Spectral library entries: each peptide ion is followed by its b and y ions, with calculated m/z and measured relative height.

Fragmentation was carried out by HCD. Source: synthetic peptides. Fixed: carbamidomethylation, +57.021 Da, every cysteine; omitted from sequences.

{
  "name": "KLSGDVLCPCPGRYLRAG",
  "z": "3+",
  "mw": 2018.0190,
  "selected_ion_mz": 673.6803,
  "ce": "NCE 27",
  "msms": [[242.186,80,"b2+"],[329.218,20,"b3+"],[501.267,40,"b5+"],[565.770,10,"b10++"],[573.795,60,"y10++"],[600.335,20,"b6+"],[653.811,70,"y11++"],[710.353,110,"y12++"],[713.419,10,"b7+"],[759.887,210,"y13++"],[817.401,40,"y14++"],[845.911,160,"y15++"],[873.450,30,"b8+"],[889.427,999,"y16++"],[936.982,10,"b16++"],[945.969,470,"y17++"],[1130.533,10,"b10+"]]
}

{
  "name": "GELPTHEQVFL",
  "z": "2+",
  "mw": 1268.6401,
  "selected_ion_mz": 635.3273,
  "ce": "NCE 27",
  "msms": [[132.102,110,"y1+"],[187.071,150,"b2+"],[279.170,559,"y2+"],[300.155,70,"b3+"],[378.239,20,"y3+"],[446.712,80,"b8++"],[485.753,50,"y8++"],[496.246,140,"b9++"],[542.295,20,"y9++"],[569.780,70,"b10++"],[635.340,60,"y5+"],[764.357,30,"b7+"],[772.399,10,"y6+"],[892.416,290,"b8+"],[970.499,250,"y8+"],[991.484,999,"b9+"],[1083.583,30,"y9+"],[1138.553,180,"b10+"]]
}

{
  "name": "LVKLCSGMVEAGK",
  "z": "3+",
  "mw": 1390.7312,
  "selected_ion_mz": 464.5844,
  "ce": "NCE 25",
  "msms": [[147.113,40,"y1+"],[204.134,60,"y2+"],[213.160,110,"b2+"],[252.145,50,"y5++"],[275.171,120,"y3+"],[307.688,20,"b5++"],[317.665,30,"y6++"],[341.255,20,"b3+"],[379.715,40,"b7++"],[404.214,190,"y4+"],[445.235,20,"b8++"],[503.282,340,"y5+"],[526.249,20,"y10++"],[590.297,999,"y11++"],[614.369,20,"b5+"],[634.323,140,"y6+"],[639.831,749,"y12++"],[691.344,120,"y7+"],[701.401,20,"b6+"],[758.423,130,"b7+"],[778.376,90,"y8+"],[889.463,100,"b8+"],[938.407,50,"y9+"],[1051.491,90,"y10+"]]
}

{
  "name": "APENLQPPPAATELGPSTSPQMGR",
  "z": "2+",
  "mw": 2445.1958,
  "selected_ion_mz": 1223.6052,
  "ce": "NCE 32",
  "msms": [[169.097,30,"b2+"],[175.119,20,"y1+"],[298.140,30,"b3+"],[412.183,90,"b4+"],[525.267,170,"b5+"],[588.292,70,"y5+"],[653.325,240,"b6+"],[675.324,40,"y6+"],[750.378,20,"b7+"],[800.393,40,"y16++"],[848.920,370,"y17++"],[897.446,879,"y18++"],[960.457,80,"y9+"],[1015.521,20,"b10+"],[1017.478,110,"y10+"],[1130.562,80,"y11+"],[1259.605,40,"y12+"],[1360.653,90,"y13+"],[1431.690,60,"y14+"],[1502.727,20,"y15+"],[1599.780,130,"y16+"],[1696.832,210,"y17+"],[1793.885,999,"y18+"],[1921.944,30,"y19+"]]
}

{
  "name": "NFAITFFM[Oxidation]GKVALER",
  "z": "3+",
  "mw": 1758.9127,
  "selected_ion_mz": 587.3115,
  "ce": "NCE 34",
  "msms": [[175.119,460,"y1+"],[262.119,909,"b2+"],[304.162,90,"y2+"],[333.156,779,"b3+"],[417.246,90,"y3+"],[446.240,50,"b4+"],[460.255,240,"y8++"],[488.283,430,"y4+"],[533.789,569,"y9++"],[607.324,440,"y10++"],[657.847,999,"y11++"],[714.389,500,"y12++"],[715.446,130,"y6+"],[749.908,440,"y13++"],[772.468,769,"y7+"],[919.503,320,"y8+"],[1066.571,280,"y9+"],[1213.640,120,"y10+"],[1314.688,70,"y11+"]]
}

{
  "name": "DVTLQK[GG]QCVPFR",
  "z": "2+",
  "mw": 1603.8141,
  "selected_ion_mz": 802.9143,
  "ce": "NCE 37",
  "msms": [[175.119,230,"y1+"],[215.103,400,"b2+"],[316.150,370,"b3+"],[322.187,50,"y2+"],[419.240,999,"y3+"],[429.234,40,"b4+"],[518.309,180,"y4+"],[524.771,20,"y7++"],[557.293,10,"b5+"],[678.339,350,"y5+"],[799.431,10,"b6+"],[806.398,579,"y6+"],[1048.536,659,"y7+"],[1176.594,519,"y8+"],[1289.678,220,"y9+"],[1390.726,110,"y10+"]]
}

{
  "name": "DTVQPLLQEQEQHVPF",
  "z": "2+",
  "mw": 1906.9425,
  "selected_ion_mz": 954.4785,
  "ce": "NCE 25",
  "msms": [[217.082,200,"b2+"],[263.139,999,"y2+"],[316.150,290,"b3+"],[362.207,60,"y3+"],[444.209,390,"b4+"],[499.266,60,"y4+"],[541.262,50,"b5+"],[627.325,40,"y5+"],[627.809,20,"y10++"],[654.346,140,"b6+"],[732.878,739,"y12++"],[756.367,70,"y6+"],[767.430,200,"b7+"],[773.878,40,"b13++"],[796.907,280,"y13++"],[823.413,100,"b14++"],[846.441,40,"y14++"],[884.426,60,"y7+"],[895.488,100,"b8+"],[1013.469,150,"y8+"],[1024.531,50,"b9+"],[1141.527,230,"y9+"],[1152.589,30,"b10+"],[1254.611,130,"y10+"],[1367.695,20,"y11+"],[1464.748,450,"y12+"],[1645.818,20,"b14+"]]
}

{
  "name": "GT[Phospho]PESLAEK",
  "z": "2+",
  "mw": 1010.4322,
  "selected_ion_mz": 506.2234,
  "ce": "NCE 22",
  "msms": [[147.113,30,"y1+"],[239.043,200,"b2+"],[276.155,20,"y2+"],[347.193,20,"y3+"],[387.206,999,"y7++"],[460.277,10,"y4+"],[477.713,20,"y8++"],[547.309,40,"y5+"],[676.351,30,"y6+"],[773.404,549,"y7+"]]
}

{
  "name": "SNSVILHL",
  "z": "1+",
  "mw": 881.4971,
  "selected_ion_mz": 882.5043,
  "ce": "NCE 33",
  "msms": [[202.082,120,"b2+"],[269.161,999,"y2+"],[289.114,240,"b3+"],[382.245,260,"y3+"],[388.183,310,"b4+"],[495.329,110,"y4+"],[501.267,230,"b5+"],[751.410,140,"b7+"]]
}

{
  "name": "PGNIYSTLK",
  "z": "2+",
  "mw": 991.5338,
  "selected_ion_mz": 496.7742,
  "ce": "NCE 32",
  "msms": [[147.113,480,"y1+"],[155.081,539,"b2+"],[260.197,220,"y2+"],[269.124,749,"b3+"],[361.245,170,"y3+"],[382.208,240,"b4+"],[448.277,340,"y4+"],[545.272,80,"b5+"],[611.340,689,"y5+"],[632.304,20,"b6+"],[724.424,240,"y6+"],[838.467,390,"y7+"],[846.436,10,"b8+"],[895.488,999,"y8+"]]
}